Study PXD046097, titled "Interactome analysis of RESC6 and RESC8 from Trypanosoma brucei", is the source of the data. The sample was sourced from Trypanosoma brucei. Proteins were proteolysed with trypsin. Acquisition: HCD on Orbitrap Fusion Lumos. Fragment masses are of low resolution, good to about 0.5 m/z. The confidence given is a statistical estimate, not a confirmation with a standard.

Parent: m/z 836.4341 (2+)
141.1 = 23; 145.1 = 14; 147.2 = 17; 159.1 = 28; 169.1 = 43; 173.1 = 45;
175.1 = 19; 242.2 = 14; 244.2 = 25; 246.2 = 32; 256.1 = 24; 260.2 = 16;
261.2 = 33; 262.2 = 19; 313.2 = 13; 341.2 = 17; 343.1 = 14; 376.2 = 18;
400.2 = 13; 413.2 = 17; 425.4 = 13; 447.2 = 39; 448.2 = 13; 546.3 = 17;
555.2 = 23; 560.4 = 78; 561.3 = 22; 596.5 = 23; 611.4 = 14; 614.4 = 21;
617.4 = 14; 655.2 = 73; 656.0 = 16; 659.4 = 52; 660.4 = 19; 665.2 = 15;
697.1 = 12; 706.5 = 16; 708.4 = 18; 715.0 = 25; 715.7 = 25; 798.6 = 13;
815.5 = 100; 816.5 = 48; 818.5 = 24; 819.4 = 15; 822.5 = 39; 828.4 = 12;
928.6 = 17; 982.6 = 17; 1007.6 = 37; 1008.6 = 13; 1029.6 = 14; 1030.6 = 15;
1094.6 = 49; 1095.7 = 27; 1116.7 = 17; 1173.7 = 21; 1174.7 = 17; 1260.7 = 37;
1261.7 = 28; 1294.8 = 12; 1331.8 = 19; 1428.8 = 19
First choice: TAAPASGSTLPTAVADNK [0.99]
Precursor error: +3.7 ppm; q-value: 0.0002; Protein: REH2 DRSM domain-containing protein (Tb08.5H5.450, Q57UJ4); Protein's organism: Trypanosoma brucei; Order not fixed by the main ion series: T1-A2, P11-T12
Fragment matches:
145.1,a(2)
147.2,y(1)
173.1,b(2)
244.2,b(3)
261.2,y(2)
313.2,a(4)
341.2,b(4)
376.2,y(3)
447.2,y(4)
448.2,y(4) isotope
546.3,y(5)
617.4,y(6)
715.0,y(15)++
815.5,y(8)
816.5,y(8) isotope
928.6,y(9)
1029.6,y(10)
1116.7,y(11)
1173.7,y(12)
1174.7,y(12) isotope
1260.7,y(13)
1261.7,y(13) isotope
1331.8,y(14)
1428.8,y(15)